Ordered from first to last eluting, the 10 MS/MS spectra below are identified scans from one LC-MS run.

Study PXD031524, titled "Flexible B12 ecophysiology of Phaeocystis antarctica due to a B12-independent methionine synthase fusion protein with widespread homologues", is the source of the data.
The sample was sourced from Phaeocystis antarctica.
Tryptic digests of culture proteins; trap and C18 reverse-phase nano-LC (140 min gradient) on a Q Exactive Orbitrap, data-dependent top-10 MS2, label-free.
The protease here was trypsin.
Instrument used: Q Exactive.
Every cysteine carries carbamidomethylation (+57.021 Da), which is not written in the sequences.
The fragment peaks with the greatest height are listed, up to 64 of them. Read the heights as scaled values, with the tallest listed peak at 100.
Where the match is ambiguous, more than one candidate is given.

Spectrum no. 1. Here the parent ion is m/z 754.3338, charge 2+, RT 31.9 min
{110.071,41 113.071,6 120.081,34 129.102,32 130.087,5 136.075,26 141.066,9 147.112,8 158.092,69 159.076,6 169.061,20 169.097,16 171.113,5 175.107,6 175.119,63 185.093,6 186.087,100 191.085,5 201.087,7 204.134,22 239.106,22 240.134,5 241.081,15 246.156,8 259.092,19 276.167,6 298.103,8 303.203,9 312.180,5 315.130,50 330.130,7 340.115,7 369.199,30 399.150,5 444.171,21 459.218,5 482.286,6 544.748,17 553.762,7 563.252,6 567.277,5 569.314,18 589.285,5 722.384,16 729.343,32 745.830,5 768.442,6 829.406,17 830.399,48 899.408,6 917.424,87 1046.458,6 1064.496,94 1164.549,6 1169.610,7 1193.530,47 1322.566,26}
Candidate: NAEEFSTCSLGHR
Confidence: 99%
Molecular formula: C61H94N20O23S
Observed mass: 1506.653 Da
Ions assigned: 186.09 [b2], 1064.50 [y9], 917.42 [y8], 158.09 [a2], 175.12 [y1], 315.13 [b3], 830.40 [y7], 1193.53 [y10], 110.07 [immonium H], 120.08 [immonium F], 729.34 [y6], 369.20 [y3], 1322.57 [y11], 444.17 [b4], 169.06 [b2-NH3], 259.09 [int. EE], 569.31 [y5], 241.08 [int. EE-H2O], 298.10 [b3-NH3], 330.13 [int. AEE], 201.09 [int. AE], 899.41 [y8-H2O], 482.29 [y4], 171.11 [int. LG], 312.18 [y2], 745.83 [p-NH3^2], 459.22 [y8^2]

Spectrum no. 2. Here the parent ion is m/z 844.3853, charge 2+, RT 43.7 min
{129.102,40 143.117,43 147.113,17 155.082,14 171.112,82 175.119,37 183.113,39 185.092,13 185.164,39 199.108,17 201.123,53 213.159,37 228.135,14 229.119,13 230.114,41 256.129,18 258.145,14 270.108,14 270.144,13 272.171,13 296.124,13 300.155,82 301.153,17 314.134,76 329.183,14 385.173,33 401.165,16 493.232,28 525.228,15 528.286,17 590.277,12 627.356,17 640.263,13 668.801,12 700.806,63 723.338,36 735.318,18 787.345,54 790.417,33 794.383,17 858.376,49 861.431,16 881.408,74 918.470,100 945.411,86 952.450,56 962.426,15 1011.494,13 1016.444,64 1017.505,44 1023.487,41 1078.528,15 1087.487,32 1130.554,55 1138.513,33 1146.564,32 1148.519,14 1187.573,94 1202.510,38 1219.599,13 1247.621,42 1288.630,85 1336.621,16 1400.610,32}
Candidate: ISSPTDAASAFM(ox)SSGSR
Confidence: 99%
Molecular formula: C68H110N20O28S
Observed mass: 1686.756 Da
Ions assigned: 945.41 [y9], 314.13 [int. PTD], 881.41 [y9-CH4SO], 1016.44 [y10], 700.81 [y14^2], 952.45 [y10-CH4SO], 787.35 [y7], 201.12 [b2], 858.38 [y8], 230.11 [int. AAS], 1023.49 [y11-CH4SO], 183.11 [b2-H2O], 1202.51 [y12], 175.12 [y1], 723.34 [y7-CH4SO], 1138.51 [y12-CH4SO], 385.17 [int. PTDA], 1400.61 [y14], 1087.49 [y11], 493.23 [y5], 735.32 [y15-H2O^2], 794.38 [y8-CH4SO], 401.17 [int. SPTD], 640.26 [y6], 296.12 [int. PTD-H2O], 270.14 [b3-H2O]

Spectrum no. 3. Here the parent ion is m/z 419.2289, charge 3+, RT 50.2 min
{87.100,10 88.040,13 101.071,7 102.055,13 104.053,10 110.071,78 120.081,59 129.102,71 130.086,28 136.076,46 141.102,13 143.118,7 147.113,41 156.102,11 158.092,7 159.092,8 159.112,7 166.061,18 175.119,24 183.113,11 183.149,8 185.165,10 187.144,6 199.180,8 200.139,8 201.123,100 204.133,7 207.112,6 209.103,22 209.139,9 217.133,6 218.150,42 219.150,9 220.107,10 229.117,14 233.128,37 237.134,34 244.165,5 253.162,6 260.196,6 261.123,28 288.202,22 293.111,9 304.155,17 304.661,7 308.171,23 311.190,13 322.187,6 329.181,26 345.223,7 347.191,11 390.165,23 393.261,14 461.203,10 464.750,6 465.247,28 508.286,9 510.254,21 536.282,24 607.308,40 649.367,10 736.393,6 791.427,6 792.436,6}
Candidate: DLVHAIPYEAK
Confidence: 99%
Molecular formula: C58H90N14O17
Observed mass: 1254.665 Da
Ions assigned: 201.12 [a2], 110.07 [immonium H], 129.10 [y1-H2O], 136.08 [immonium Y], 218.15 [y2], 147.11 [y1], 607.31 [y5], 233.13 [b4^2], 237.13 [int. VH], 130.09 [y1-NH3], 261.12 [int. PY], 465.25 [b4], 329.18 [y3-H2O], 536.28 [b5], 308.17 [int. VHA], 390.17 [int. PYE], 209.10 [int. HA], 510.25 [y4], 304.16 [y5^2], 229.12 [b2], 88.04 [a1], 102.06 [immonium E], 347.19 [y3], 649.37 [b6], 461.20 [int. PYEA], 508.29 [a5], 209.14 [int. VH-CO], 293.11 [int. YE], 200.14 [y2-H2O], 464.75 [y8^2], 322.19 [int. HAI], 791.43 [y7]

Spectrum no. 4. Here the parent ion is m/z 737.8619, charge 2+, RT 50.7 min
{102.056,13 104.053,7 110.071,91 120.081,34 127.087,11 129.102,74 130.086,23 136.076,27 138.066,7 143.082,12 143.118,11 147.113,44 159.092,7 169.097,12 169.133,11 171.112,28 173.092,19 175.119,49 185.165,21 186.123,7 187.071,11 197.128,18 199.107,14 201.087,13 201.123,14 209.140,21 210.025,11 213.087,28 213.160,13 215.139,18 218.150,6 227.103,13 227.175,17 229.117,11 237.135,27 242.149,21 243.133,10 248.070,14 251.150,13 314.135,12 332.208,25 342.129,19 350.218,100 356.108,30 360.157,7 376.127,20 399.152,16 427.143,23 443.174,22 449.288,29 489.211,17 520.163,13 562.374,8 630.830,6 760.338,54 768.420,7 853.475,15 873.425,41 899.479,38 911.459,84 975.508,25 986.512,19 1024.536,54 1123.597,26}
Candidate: SCQLILPAEACGR
Confidence: 90%
Molecular formula: C60H103N19O20S2
Observed mass: 1473.709 Da
Ions assigned: 760.34 [y7], 175.12 [y1], 873.43 [y8], 376.13 [b3], 986.51 [y9], 489.21 [b4], 248.07 [b2], 102.06 [immonium E]

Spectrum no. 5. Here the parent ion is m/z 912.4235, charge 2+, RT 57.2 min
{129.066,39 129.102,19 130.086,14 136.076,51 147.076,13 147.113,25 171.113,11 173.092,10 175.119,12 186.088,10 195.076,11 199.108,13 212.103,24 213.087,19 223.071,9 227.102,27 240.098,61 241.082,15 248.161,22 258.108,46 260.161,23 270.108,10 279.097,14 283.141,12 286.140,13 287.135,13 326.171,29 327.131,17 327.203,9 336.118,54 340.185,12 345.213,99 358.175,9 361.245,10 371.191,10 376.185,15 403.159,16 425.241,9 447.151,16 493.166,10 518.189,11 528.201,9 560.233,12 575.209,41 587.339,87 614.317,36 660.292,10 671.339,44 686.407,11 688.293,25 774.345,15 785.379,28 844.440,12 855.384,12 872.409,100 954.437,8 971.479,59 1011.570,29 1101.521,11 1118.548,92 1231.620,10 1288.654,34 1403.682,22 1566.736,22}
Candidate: EQYDGLFVSNGPGDPTK
Confidence: 99%
Molecular formula: C80H118N20O29
Observed mass: 1822.832 Da
Ions assigned: 872.41 [y9], 345.21 [y3], 1118.55 [y11], 240.10 [b2-H2O], 971.48 [y10], 336.12 [int. YDG], 136.08 [immonium Y], 258.11 [b2], 671.34 [y7], 575.21 [b5-H2O], 614.32 [y6], 1288.65 [y13], 785.38 [y8], 688.29 [b6-H2O], 147.11 [y1], 212.10 [int. GPG], 248.16 [y2], 1403.68 [y14], 1566.74 [y15], 129.10 [y1-H2O], 213.09 [int. DP], 327.13 [int. GPGD], 403.16 [b3-H2O], 241.08 [b2-NH3], 130.09 [y1-NH3], 279.10 [int. YD], 199.11 [int. PT], 286.14 [int. DGL], 855.38 [y9-NH3], 1101.52 [y11-NH3], 518.19 [b4-H2O], 171.11 [int. GL], 270.11 [int. PGD], 327.20 [y3-H2O]
Probably co-isolated: TANAEANPNAM(ox)ETDEM(ox)PDLVPEITK (3+), giving 173.09 [b2], 287.14 [b3], 358.18 [b4], 361.25 [y3], 587.34 [y5], 686.41 [y6], 1011.57 [y9]

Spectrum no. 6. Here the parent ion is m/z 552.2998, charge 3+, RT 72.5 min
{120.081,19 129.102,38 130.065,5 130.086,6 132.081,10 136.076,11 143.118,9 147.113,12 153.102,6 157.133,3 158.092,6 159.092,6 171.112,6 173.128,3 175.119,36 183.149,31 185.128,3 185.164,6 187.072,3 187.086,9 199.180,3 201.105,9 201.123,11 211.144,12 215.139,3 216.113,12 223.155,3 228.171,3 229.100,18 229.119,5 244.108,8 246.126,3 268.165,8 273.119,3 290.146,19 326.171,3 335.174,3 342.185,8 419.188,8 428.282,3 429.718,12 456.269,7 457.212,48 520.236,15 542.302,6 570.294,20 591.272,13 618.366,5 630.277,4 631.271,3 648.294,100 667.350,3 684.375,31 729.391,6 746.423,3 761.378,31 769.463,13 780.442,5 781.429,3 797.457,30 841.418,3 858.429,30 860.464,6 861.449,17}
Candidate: KVPMIDLPLGATEDR
Confidence: 99%
Molecular formula: C72H123N19O23S
Observed mass: 1653.878 Da
Ions assigned: 648.29 [y6], 457.21 [int. PMID], 175.12 [y1], 761.38 [y7], 684.38 [b6], 858.43 [y8], 797.46 [b7], 570.29 [int. PMIDL], 290.15 [y2], 229.10 [int. PM], 520.24 [y4], 591.27 [y5], 769.46 [a7], 429.72 [y8^2], 211.14 [b2-NH3], 201.12 [int. ID-CO], 201.11 [int. PM-CO], 143.12 [int. LG-CO], 419.19 [y3], 342.19 [int. PMI], 268.17 [int. PLG], 171.11 [int. LG], 158.09 [y1-NH3], 229.12 [int. ID], 630.28 [y6-H2O], 273.12 [y2-NH3], 326.17 [int. DLP], 228.17 [b2], 667.35 [b6-NH3], 631.27 [y6-NH3]

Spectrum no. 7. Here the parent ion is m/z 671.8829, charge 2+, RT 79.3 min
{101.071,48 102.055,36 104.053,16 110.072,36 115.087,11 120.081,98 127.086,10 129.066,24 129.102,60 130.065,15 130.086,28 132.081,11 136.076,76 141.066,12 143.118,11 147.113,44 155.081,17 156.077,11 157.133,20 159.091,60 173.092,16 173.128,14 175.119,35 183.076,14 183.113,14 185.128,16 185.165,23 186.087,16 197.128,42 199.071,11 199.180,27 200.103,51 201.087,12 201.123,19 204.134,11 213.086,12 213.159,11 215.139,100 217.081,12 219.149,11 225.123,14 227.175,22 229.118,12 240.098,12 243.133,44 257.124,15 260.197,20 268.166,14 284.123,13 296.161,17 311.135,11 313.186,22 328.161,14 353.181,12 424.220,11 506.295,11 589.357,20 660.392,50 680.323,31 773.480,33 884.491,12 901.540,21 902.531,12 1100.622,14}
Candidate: ELAQQIATEVLK
Confidence: 99%
Molecular formula: C59H103N15O20
Observed mass: 1341.751 Da
Ions assigned: 215.14 [a2], 129.10 [y1-H2O], 660.39 [y6], 101.07 [immonium Q], 147.11 [y1], 243.13 [b2], 102.06 [a1], 773.48 [y7], 130.09 [y1-NH3], 313.19 [int. LAQ], 901.54 [y8], 260.20 [y2], 589.36 [y5], 296.16 [b3-H2O], 328.16 [int. AQQ], 225.12 [b2-H2O], 1100.62 [y10], 506.30 [y9-H2O^2], 424.22 [b4-H2O]

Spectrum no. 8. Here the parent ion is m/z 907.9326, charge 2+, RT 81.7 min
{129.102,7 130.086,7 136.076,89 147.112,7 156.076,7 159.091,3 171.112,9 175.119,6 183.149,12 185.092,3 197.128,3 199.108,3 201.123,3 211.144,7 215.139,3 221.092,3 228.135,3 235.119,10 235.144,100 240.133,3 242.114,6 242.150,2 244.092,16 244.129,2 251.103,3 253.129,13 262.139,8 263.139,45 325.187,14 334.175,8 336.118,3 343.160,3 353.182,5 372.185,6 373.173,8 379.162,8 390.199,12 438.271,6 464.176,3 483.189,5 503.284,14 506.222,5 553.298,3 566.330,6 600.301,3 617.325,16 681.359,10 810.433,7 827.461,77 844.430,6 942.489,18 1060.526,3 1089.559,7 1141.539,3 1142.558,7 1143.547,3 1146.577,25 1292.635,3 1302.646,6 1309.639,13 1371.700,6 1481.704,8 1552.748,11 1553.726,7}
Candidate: YVAGDYGFDPLNLQDK
Confidence: 99%
Molecular formula: C83H119N19O27
Observed mass: 1813.851 Da
Ions assigned: 235.14 [a2], 136.08 [immonium Y], 827.46 [y7], 263.14 [b2], 1146.58 [y10], 942.49 [y8], 617.33 [y5], 244.09 [int. QD], 503.28 [y4], 325.19 [int. PLN], 1309.64 [y11], 183.15 [int. PL-CO], 390.20 [y3], 681.36 [int. PLNLQD], 171.11 [int. VA], 1481.70 [y13], 373.17 [y3-NH3], 262.14 [y2], 334.18 [b3], 1553.73 [b14], 810.43 [y7-NH3], 211.14 [int. PL], 147.11 [y1], 129.10 [y1-H2O], 1089.56 [y9], 130.09 [y1-NH3], 372.19 [y3-H2O], 438.27 [int. PLNL], 566.33 [int. PLNLQ], 483.19 [int. DYGF], 506.22 [b5], 228.14 [int. LN], 343.16 [int. VAGD], 600.30 [y5-NH3], 336.12 [int. GDY], 221.09 [int. YG], 242.15 [int. LQ], 244.13 [y2-H2O]

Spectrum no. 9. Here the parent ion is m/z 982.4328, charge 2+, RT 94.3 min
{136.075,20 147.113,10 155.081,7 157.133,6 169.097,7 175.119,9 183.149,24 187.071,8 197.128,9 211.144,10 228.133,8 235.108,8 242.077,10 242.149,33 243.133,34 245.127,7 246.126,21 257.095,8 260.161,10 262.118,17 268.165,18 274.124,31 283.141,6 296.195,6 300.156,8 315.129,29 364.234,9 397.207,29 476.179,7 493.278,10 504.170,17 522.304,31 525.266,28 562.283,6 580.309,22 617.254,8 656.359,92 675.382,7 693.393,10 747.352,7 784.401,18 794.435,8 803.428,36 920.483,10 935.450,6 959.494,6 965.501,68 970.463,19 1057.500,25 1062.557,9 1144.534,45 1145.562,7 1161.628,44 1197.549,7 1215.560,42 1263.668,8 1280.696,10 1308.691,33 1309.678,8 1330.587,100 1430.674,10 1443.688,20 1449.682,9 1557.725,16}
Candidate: GSDFNIDASSGEFDSFLR
Confidence: 90%
Molecular formula: C85H122N22O32
Observed mass: 1962.851 Da
Ions assigned: 1330.59 [y12], 1144.53 [y10], 1215.56 [y11], 522.30 [y4], 1057.50 [y9], 1443.69 [y13], 970.46 [y8], 784.40 [y6], 504.17 [b5-NH3], 1557.73 [y14], 242.08 [b3-H2O], 175.12 [y1], 300.16 [int. IDA], 617.25 [b6-NH3], 1197.55 [y11-H2O]

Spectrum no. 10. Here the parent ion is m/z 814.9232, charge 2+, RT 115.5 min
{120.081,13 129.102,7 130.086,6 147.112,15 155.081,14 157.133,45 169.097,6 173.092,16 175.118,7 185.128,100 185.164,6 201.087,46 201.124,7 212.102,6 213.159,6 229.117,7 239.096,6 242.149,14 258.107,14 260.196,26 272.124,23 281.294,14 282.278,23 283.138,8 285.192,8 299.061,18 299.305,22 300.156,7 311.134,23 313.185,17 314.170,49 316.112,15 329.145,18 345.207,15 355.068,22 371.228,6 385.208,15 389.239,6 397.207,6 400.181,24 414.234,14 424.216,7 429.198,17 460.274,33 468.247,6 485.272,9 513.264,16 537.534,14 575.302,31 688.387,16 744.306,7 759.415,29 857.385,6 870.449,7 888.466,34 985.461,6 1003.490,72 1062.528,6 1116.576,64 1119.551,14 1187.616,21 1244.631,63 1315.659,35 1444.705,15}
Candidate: IAEAGALDEALDAELK
Confidence: 99%
Molecular formula: C70H117N17O27
Observed mass: 1627.832 Da
Ions assigned: 185.13 [b2], 1003.49 [y9], 1116.58 [y10], 1244.63 [y12], 314.17 [b3], 201.09 [int. AE], 157.13 [a2], 1315.66 [y13], 888.47 [y8], 460.27 [y4], 575.30 [y5], 759.42 [y7], 260.20 [y2], 272.12 [int. AEA], 1187.62 [y11], 329.15 [int. AEAG], 313.19 [int. AGAL], 429.20 [int. ALDE], 688.39 [y6], 173.09 [int. AE-CO], 513.26 [b6], 1444.71 [y14], 147.11 [y1], 316.11 [int. DEA], 385.21 [b4], 258.11 [int. EAG], 242.15 [int. GAL], 485.27 [a6], 129.10 [y1-H2O], 424.22 [b5-H2O], 229.12 [int. LD], 870.45 [y8-H2O], 201.12 [int. LD-CO], 300.16 [int. ALD], 389.24 [y3], 130.09 [y1-NH3], 371.23 [y3-H2O]